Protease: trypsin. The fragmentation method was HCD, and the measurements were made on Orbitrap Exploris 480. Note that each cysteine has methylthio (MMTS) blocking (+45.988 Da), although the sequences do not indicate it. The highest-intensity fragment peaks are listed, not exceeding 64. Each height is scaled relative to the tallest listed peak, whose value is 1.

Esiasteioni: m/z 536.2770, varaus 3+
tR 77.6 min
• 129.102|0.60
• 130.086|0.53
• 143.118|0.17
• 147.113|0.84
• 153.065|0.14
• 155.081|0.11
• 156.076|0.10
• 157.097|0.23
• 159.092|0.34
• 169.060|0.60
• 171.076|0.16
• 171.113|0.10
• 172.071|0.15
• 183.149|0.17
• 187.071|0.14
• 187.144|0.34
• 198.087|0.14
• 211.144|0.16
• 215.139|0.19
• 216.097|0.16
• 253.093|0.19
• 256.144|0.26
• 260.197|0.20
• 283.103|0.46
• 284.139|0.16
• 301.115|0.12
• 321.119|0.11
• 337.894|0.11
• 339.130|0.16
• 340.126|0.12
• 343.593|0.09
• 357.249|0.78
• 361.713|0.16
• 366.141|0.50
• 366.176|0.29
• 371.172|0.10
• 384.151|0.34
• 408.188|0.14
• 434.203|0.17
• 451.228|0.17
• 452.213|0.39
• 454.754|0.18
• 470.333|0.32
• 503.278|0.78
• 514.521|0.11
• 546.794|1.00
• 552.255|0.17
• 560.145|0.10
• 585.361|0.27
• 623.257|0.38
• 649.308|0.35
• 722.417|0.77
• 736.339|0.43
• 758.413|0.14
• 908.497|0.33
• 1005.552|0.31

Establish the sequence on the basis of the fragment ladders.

The precursor ion (m/z 536.2770, charge 3+) has a neutral mass of 1605.809 Da.

Series: y; read from: C-terminus; start: water plus a proton (19.018):
y1 147.113: +128.095 = K
y2 260.197: +113.084 = L/I
y3 357.249: +97.052 = P
y4 470.333: +113.084 = L/I
y5 585.361: +115.028 = D
y6 722.417: +137.056 = H
y7 908.497: +186.080 = W
y8 1005.552: +97.055 = P
From the last y ion up to MH+: 601.26 = an unassigned stretch

The b series goes from the N-terminus, and its starting value is a proton (1.007):
b(n) 187.071: +186.064 = a gap (could be W, or A + D, or E + G, in either order)
b(n) 301.115: +114.044 = N

Between the cleavages of b 301.115 and y 1005.552, by the precursor mass: 301.16 = an unassigned stretch

From these steps alone: [gap 186.064]N[gap 301.16]PWHDLPLK. L = Leu or Ile.

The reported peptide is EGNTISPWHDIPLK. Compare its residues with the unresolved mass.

186.064 Da is EG, whose residues add up to 186.064.
301.16 Da is TIS, whose residues add up to 301.164.
Whole peptide: calculated 1605.815 Da, measured 1605.809.

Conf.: firm
Annotated peaks:
  147.113 y1+
  260.197 y2+
  357.249 y3+
  470.333 y4+
  585.361 y5+
  722.417 y6+
  361.713 y6++
  908.497 y7+
  454.754 y7++
  1005.552 y8+
  503.278 y8++
  546.794 y9++
  187.071 b2+
  301.115 b3+
  129.102 y1-H2O+
  130.086 y1-NH3+
  169.060 b2-H2O+
  283.103 b3-H2O+
  384.151 b4-H2O+
  172.071 int(GN)
  183.149 int(IP-CO)
  187.144 int(TI-CO)
  198.087 int(NT-H2O)
  211.144 int(IP)
  215.139 int(TI)
  216.097 int(NT)
  253.093 int(HD)
  256.144 int(PW-CO)
  284.139 int(PW)
  366.176 int(HDI)
  371.172 int(SPW)
  552.255 int(WHDI)
  649.308 int(PWHDI)
  159.092 imm(W)